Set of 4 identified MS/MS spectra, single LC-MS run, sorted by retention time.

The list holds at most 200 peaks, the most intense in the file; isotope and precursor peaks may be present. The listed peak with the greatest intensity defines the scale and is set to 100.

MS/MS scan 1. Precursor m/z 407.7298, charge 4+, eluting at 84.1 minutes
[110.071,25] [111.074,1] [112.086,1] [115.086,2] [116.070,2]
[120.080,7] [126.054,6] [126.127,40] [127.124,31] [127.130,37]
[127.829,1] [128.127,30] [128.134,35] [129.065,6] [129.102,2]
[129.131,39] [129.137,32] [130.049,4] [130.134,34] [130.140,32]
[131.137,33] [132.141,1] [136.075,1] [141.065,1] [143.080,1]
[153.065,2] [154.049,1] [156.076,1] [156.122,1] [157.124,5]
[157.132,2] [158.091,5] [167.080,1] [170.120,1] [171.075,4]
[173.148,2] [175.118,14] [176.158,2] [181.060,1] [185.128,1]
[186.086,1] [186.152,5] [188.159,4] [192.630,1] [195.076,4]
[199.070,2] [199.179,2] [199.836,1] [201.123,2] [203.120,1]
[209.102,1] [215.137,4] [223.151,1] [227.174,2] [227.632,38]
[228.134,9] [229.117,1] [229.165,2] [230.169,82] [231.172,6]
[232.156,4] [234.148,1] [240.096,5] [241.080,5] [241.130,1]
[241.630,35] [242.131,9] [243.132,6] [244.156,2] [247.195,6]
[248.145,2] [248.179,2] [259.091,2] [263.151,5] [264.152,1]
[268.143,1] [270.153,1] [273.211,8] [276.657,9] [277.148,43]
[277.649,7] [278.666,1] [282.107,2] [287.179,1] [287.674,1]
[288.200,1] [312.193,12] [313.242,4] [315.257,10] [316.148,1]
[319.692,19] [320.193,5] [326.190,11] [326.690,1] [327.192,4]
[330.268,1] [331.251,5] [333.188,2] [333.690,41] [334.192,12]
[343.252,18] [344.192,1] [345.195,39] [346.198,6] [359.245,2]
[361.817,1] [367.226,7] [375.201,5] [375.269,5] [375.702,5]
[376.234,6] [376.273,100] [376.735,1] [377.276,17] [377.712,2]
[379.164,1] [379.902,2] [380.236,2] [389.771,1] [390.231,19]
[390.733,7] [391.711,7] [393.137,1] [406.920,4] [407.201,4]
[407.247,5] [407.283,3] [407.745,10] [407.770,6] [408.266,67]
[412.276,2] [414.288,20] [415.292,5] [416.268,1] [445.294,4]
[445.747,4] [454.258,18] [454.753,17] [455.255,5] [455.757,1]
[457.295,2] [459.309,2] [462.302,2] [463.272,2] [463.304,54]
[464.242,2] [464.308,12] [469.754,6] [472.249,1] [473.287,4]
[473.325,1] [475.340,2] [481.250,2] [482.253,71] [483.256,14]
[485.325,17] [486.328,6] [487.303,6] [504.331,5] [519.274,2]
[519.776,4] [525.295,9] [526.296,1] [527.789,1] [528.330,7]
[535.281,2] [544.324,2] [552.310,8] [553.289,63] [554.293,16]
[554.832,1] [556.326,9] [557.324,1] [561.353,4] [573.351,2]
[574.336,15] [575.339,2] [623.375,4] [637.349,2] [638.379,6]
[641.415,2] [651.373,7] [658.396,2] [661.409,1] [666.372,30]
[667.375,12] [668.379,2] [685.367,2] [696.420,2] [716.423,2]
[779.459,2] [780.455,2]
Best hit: [+229.1629]-DHALLEEQSK[+229.1629]
Probability: 99%
Mods: a TMT 6/10/11-plex tag on the N-terminus and a TMT 6/10/11-plex tag on K10
Chemical formula: C65[13C]8H120N16[15N]2O23
Annotation:
mz,ion
376.27,y1
463.30,y2
232.16,y2(2+)
345.20,b1
482.25,b2
241.63,b2(2+)
553.29,b3
277.15,b3(2+)
666.37,b4
333.69,b4(2+)
779.46,b5
390.23,b5(2+)
454.75,b6(2+)
519.27,b7(2+)
359.25,y1-NH3
445.29,y2-H2O
223.15,y2-H2O(2+)
573.35,y3-H2O
574.34,y3-NH3
287.18,y3-H2O(2+)
287.67,y3-NH3(2+)
464.24,b2-H2O
535.28,b3-H2O
268.14,b3-H2O(2+)
445.75,b6-H2O(2+)
454.26,a2
525.30,a3
638.38,a4
157.13,int AL-CO
185.13,int AL
199.18,int LL-CO
209.10,int HA
215.14,int LE-CO
227.17,int LL
241.08,int EE-H2O
243.13,int LE
259.09,int EE
110.07,H immonium
230.17,intact tag
126.13,reporter
127.12,reporter
127.13,reporter
128.13,reporter
128.13,reporter
129.13,reporter
129.14,reporter
130.13,reporter
130.14,reporter
131.14,reporter
111.07,H immonium M+1
132.14,reporter M+1
231.17,intact tag M+1
242.13,b2(2+) M+1
277.65,b3(2+) M+1
334.19,b4(2+) M+1
346.20,b1 M+1
377.28,y1 M+1
390.73,b5(2+) M+1
455.26,b6(2+) M+1
455.76,b6(2+) M+2
464.31,y2 M+1
483.26,b2 M+1
526.30,a3 M+1
554.29,b3 M+1
575.34,y3-NH3 M+1
667.38,b4 M+1
668.38,b4 M+2
780.46,b5 M+1

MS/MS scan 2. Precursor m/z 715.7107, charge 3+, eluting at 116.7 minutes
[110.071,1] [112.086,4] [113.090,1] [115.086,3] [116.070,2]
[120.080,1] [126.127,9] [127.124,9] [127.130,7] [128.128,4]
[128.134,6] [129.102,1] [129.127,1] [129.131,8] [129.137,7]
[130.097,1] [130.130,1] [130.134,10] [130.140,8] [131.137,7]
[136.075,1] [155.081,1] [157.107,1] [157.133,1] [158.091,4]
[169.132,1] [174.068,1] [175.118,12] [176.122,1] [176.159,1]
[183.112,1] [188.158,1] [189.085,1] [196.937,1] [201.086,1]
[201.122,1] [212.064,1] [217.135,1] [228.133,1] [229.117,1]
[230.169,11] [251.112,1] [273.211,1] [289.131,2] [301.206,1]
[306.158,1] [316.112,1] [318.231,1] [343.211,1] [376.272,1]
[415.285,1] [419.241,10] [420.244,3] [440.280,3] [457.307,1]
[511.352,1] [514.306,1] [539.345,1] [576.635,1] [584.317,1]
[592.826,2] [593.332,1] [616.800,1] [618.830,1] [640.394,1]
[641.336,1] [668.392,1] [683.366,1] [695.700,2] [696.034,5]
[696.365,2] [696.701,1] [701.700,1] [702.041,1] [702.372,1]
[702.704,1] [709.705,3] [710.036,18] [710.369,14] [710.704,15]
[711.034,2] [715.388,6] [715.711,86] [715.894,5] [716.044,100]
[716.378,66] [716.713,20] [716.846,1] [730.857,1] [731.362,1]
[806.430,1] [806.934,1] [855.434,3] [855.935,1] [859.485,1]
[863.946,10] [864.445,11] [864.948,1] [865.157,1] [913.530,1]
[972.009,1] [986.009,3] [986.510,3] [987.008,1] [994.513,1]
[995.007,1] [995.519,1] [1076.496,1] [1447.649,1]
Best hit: [+229.1629]-ARVEVERDNLAEDIMR
Probability: 99%
Mods: a TMT 6/10/11-plex tag on the N-terminus
Chemical formula: C86[13C]4H154N27[15N]O30S
Annotation:
mz,ion
175.12,y1
306.16,y2
419.24,y3
1076.50,y9
616.80,y10(2+)
730.86,y12(2+)
301.21,b1
457.31,b2
343.21,b4(2+)
913.53,b6
592.83,b8(2+)
806.43,b12(2+)
863.95,b13(2+)
986.01,b15(2+)
157.11,y1-H2O
158.09,y1-NH3
289.13,y2-NH3
440.28,b2-NH3
539.35,b3-NH3
668.39,b4-NH3
584.32,b8-NH3(2+)
641.34,b9-NH3(2+)
855.43,b13-NH3(2+)
273.21,a1
709.71,precursor-H2O(3+)
710.04,precursor-NH3(3+)
715.71,precursor(3+)
201.09,int AE
201.12,int VE-CO
228.13,int NL
229.12,int VE
316.11,int AED
112.09,R-NH3 immonium
230.17,intact tag
126.13,reporter
127.12,reporter
127.13,reporter
128.13,reporter
128.13,reporter
129.13,reporter
129.13,reporter
129.14,reporter
130.13,reporter
130.13,reporter
130.14,reporter
131.14,reporter
113.09,R-NH3 immonium M+1
176.12,y1 M+1
420.24,y3 M+1
593.33,b8(2+) M+1
710.37,precursor-NH3(3+) M+1
710.70,precursor-NH3(3+) M+2
711.03,precursor-NH3(3+) M+3
716.04,precursor(3+) M+1
716.38,precursor(3+) M+2
716.71,precursor(3+) M+3
731.36,y12(2+) M+1
806.93,b12(2+) M+1
855.94,b13-NH3(2+) M+1
864.45,b13(2+) M+1
864.95,b13(2+) M+2
986.51,b15(2+) M+1
987.01,b15(2+) M+2

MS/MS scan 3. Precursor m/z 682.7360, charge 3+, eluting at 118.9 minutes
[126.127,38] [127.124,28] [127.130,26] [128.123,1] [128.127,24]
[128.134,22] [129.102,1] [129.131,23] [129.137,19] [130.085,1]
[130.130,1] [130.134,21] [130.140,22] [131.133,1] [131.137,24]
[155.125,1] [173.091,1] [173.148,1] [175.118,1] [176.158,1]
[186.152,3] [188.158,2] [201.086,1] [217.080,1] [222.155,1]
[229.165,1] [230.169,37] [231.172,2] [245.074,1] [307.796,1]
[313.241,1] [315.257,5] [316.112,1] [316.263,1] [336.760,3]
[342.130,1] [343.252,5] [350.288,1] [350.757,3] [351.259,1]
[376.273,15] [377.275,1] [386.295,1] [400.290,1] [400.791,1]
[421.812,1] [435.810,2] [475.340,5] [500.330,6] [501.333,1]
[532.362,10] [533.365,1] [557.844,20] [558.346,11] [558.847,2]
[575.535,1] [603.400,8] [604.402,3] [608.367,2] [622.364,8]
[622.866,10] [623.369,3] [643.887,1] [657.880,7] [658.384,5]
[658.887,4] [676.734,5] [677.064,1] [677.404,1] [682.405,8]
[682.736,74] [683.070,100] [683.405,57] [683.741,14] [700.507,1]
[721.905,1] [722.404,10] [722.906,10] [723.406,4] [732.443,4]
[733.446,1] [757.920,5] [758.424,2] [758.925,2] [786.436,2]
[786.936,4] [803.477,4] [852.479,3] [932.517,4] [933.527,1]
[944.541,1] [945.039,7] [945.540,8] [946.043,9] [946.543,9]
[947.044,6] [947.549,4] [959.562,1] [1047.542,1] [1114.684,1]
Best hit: [+229.1629]-IK[+229.1629]VAEDEAEAGVK[+229.1629]
Probability: 99%
Mods: a TMT 6/10/11-plex tag on the N-terminus, a TMT 6/10/11-plex tag on K2 and a TMT 6/10/11-plex tag on K13
Chemical formula: C82[13C]12H159N18[15N]3O28
Source protein: Amino acid transporter heavy chain SLC3A2 (Slc3a2, Q794F9)
Taxon: Rattus norvegicus
Annotation:
mz,ion
376.27,y1
475.34,y2
532.36,y3
603.40,y4
732.44,y5
803.48,y6
932.52,y7
1047.54,y8
852.48,y12(2+)
343.25,b1
700.51,b2
350.76,b2(2+)
400.29,b3(2+)
435.81,b4(2+)
500.33,b5(2+)
1114.68,b6
557.84,b6(2+)
622.36,b7(2+)
657.88,b8(2+)
722.40,b9(2+)
757.92,b10(2+)
786.44,b11(2+)
315.26,a1
676.73,precursor-H2O(3+)
682.74,precursor(3+)
173.09,int AE-CO
201.09,int AE
217.08,int ED-CO
245.07,int ED
316.11,int AED
230.17,intact tag
126.13,reporter
127.12,reporter
127.13,reporter
128.12,reporter
128.13,reporter
128.13,reporter
129.13,reporter
129.14,reporter
130.13,reporter
130.13,reporter
130.14,reporter
131.13,reporter
131.14,reporter
231.17,intact tag M+1
316.26,a1 M+1
351.26,b2(2+) M+1
377.28,y1 M+1
400.79,b3(2+) M+1
533.37,y3 M+1
558.35,b6(2+) M+1
558.85,b6(2+) M+2
604.40,y4 M+1
622.87,b7(2+) M+1
623.37,b7(2+) M+2
658.38,b8(2+) M+1
658.89,b8(2+) M+2
677.06,precursor-H2O(3+) M+1
677.40,precursor-H2O(3+) M+2
683.07,precursor(3+) M+1
683.41,precursor(3+) M+2
683.74,precursor(3+) M+3
722.91,b9(2+) M+1
723.41,b9(2+) M+2
733.45,y5 M+1
758.42,b10(2+) M+1
758.93,b10(2+) M+2
933.53,y7 M+1

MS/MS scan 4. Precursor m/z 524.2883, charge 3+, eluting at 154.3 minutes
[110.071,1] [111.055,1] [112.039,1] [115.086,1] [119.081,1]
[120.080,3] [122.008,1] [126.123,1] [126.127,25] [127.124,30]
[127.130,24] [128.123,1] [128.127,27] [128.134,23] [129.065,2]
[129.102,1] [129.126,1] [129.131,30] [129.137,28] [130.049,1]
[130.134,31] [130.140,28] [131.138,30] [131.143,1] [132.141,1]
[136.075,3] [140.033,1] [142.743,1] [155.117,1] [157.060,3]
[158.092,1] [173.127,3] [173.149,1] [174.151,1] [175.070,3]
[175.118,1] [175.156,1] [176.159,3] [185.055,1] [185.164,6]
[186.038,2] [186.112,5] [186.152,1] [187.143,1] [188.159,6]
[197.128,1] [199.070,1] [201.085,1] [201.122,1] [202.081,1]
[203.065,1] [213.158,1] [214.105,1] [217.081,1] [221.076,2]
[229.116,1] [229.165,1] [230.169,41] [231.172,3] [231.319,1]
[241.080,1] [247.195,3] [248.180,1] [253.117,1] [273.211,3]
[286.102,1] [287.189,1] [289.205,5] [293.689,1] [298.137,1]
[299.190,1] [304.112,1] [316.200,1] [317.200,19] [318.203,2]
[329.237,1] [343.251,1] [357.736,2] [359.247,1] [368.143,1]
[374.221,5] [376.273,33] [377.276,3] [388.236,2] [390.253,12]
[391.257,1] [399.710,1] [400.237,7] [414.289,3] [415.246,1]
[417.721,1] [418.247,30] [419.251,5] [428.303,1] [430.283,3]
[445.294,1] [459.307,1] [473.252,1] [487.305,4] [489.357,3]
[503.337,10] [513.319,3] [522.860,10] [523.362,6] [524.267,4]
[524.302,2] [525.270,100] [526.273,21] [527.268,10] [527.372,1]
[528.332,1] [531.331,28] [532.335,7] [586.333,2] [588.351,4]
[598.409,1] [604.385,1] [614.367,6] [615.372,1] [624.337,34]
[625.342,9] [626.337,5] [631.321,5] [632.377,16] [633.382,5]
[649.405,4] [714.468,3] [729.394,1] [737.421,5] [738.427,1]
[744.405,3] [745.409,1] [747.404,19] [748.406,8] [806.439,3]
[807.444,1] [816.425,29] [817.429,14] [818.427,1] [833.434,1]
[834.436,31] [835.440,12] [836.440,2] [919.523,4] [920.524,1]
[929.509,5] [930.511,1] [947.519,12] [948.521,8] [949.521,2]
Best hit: [+229.1629]-STLTDSLVC[+45.9877]K[+229.1629]
Probability: 99%
Mods: a TMT 6/10/11-plex tag on the N-terminus, methylthio (MMTS) blocking on C9 and a TMT 6/10/11-plex tag on K10
Chemical formula: C61[13C]8H121N13[15N]2O21S2
Annotation:
mz,ion
376.27,y1
624.34,y3
737.42,y4
317.20,b1
418.25,b2
531.33,b3
632.38,b4
747.40,b5
834.44,b6
947.52,b7
359.25,y1-NH3
806.44,y5-H2O
400.24,b2-H2O
513.32,b3-H2O
614.37,b4-H2O
729.39,b5-H2O
816.43,b6-H2O
929.51,b7-H2O
289.21,a1
390.25,a2
503.34,a3
604.39,a4
919.52,a7
173.13,int SL-CO
175.07,int DS-CO
185.06,int DS-H2O
185.16,int LV-CO
199.07,int TD-H2O
201.12,int SL
203.07,int DS
213.16,int LV
217.08,int TD
286.10,int TDS-H2O
304.11,int TDS
230.17,intact tag
126.12,reporter
126.13,reporter
127.12,reporter
127.13,reporter
128.12,reporter
128.13,reporter
128.13,reporter
129.13,reporter
129.13,reporter
129.14,reporter
130.13,reporter
130.14,reporter
131.14,reporter
131.14,reporter
132.14,reporter M+1
231.17,intact tag M+1
318.20,b1 M+1
377.28,y1 M+1
391.26,a2 M+1
419.25,b2 M+1
532.34,b3 M+1
615.37,b4-H2O M+1
625.34,y3 M+1
633.38,b4 M+1
738.43,y4 M+1
748.41,b5 M+1
807.44,y5-H2O M+1
817.43,b6-H2O M+1
818.43,b6-H2O M+2
835.44,b6 M+1
836.44,b6 M+2
920.52,a7 M+1
930.51,b7-H2O M+1
948.52,b7 M+1
949.52,b7 M+2

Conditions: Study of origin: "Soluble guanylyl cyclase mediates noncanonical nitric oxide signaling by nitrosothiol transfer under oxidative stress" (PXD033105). Organisms in this study: Mus musculus and Rattus norvegicus. The proteins underwent trypsin digestion. Instrument: Q Exactive HF.